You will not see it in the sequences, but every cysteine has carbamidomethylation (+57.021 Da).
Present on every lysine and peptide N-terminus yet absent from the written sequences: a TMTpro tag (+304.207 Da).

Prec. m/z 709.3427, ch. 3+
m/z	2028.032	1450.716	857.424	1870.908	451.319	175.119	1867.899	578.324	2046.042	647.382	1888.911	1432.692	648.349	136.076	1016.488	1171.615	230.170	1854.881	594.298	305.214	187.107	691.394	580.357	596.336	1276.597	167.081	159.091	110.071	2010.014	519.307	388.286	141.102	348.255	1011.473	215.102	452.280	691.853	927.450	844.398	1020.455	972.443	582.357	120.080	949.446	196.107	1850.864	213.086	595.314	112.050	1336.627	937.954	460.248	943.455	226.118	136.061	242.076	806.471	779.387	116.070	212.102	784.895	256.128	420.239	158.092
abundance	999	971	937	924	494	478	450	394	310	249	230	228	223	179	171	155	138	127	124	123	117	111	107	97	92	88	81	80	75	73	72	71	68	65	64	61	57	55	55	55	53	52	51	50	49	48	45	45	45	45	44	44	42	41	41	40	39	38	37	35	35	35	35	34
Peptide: FGS[+79.9663]PPQRDPNWIGDR, probability 0.99
Theoretical neutral mass: 2125.0067 Da; Error: -0.2 ppm; Matched intensity: 37%; Bonds covered: 6 of 14; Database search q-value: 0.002; Measured neutral mass: 2125.006 Da
Ions assigned:
120.080	Imm-F
158.092	y1-NH3
159.091	Imm-W
175.119	y1
305.214	whole tag
452.280	b1
460.248	y4
578.324	b3-H3PO4
594.298	PPQRD internal
691.853	b10-H3PO4++
784.895	b11-H3PO4++
857.424	y7
927.450	b14-H3PO4++
972.443	y8
1171.615	b8-H3PO4
1336.627	y11-NH3
1432.692	y12-H2O
1450.716	y12

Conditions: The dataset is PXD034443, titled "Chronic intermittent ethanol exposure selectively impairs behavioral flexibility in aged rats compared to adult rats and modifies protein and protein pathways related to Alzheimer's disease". The sample comes from Rattus norvegicus. Recorded for this sample: material: hippocampus; time: aged (70 weeks old at start); extract: phosphopeptide enrichment; tmt mix: ethanol gavage and water gavage rats; fraction: 11. Protein cleavage by trypsin. The instrument in this experiment was Q Exactive HF.